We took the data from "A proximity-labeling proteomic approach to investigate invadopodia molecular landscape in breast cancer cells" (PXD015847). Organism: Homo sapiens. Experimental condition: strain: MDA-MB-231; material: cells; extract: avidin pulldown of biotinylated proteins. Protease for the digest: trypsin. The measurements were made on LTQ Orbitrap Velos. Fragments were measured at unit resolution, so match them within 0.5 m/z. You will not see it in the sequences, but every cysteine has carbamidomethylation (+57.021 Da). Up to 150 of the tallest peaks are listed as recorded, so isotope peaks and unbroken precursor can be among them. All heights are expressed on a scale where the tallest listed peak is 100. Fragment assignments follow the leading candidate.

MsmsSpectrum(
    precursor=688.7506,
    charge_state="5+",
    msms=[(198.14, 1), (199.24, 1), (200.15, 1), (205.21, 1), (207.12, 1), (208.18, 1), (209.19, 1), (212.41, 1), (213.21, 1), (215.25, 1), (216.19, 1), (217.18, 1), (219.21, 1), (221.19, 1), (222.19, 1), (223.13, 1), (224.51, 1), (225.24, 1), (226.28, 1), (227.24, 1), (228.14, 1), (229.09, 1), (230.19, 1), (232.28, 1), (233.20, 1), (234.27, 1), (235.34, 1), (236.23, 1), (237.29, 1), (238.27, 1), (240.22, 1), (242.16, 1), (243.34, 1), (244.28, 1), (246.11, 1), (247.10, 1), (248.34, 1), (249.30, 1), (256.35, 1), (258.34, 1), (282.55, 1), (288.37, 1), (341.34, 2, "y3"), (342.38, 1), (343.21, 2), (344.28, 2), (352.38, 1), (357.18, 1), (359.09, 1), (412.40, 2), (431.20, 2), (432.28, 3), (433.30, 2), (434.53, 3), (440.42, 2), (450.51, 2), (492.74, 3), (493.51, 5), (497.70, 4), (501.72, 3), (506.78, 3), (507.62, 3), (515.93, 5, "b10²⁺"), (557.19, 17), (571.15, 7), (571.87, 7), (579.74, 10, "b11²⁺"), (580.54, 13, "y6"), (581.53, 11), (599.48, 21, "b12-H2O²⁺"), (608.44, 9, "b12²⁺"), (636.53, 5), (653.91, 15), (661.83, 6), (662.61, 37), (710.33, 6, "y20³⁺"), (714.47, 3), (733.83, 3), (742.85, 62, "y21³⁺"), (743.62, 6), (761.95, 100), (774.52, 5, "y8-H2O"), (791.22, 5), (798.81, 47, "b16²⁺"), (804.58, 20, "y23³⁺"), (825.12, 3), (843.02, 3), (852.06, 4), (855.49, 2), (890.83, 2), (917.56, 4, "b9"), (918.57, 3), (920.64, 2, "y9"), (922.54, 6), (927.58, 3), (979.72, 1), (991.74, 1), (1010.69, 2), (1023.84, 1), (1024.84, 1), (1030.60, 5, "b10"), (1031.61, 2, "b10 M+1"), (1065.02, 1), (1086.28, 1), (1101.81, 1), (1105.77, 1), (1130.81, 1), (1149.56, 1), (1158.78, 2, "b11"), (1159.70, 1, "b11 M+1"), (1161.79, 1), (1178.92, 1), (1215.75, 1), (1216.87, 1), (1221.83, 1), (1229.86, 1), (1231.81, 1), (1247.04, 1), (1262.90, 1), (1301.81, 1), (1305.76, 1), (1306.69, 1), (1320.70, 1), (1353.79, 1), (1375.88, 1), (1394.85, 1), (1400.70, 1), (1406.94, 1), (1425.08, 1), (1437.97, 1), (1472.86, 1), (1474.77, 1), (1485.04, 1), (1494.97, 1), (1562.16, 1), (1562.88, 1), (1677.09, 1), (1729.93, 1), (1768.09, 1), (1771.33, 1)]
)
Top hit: GSIDREDGSLQGPIGNQHIYQ(+0.98)PVGKPDPAAPPK
Estimated confidence: weak, 40%
Other contenders: GSIDREDGSLQGPIGNQ(+0.98)HIYQPVGKPDPAAPPK (very weak, 35%); GSIDREDGSLQGPIGN(+0.98)QHIYQPVGKPDPAAPPK (very weak, 10%); something unlisted (very weak, 15%)
Too few site-determining ions to place the modification firmly.
Protein: Focal adhesion kinase 1 (PTK2, Q05397)
Taxon: Homo sapiens